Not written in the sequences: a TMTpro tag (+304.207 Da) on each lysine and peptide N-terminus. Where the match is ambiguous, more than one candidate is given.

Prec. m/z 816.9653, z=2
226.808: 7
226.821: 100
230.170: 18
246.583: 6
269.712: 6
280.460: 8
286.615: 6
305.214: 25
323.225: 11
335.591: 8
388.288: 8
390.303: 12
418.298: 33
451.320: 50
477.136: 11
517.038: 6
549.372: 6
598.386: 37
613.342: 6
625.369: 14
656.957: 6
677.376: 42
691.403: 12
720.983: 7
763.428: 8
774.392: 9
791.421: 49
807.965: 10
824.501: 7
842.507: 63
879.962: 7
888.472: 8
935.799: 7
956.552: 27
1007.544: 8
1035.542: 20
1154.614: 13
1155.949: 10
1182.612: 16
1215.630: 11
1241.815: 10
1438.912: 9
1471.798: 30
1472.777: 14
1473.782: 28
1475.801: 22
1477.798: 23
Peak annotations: y1 at 451.32 | y2 at 598.39 | y4 at 842.51 | y5 at 956.55 | y8 at 1215.63 | b1 at 418.30 | b4 at 677.38 | b5 at 791.42 | b6 at 888.47 | b7 at 1035.54 | b8 at 1182.61 | y4-H2O at 824.50 | b5-NH3 at 774.39 | a1 at 390.30 | a5 at 763.43 | a7 at 1007.54 | a8 at 1154.61 | precursor-H2O 2+ at 807.97 | cleaved tag at 305.21
Candidate: LGSDNPFFK, probability 0.99
Elemental formula: C64[13C]14H119N13[15N]4O20 | Theoretical neutral mass: 1631.9168 Da | Precursor error: -0.5 ppm | Intensity explained: 53% | Neutral mass: 1631.916 Da | Order not fixed by the main ion series: G2-D4

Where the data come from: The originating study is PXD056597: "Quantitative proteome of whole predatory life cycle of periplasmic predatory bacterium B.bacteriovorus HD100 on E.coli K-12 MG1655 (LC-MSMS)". Sample species: Bdellovibrio bacteriovorus HD100. The proteins had been digested by trypsin. Source instrument: Orbitrap Fusion Lumos.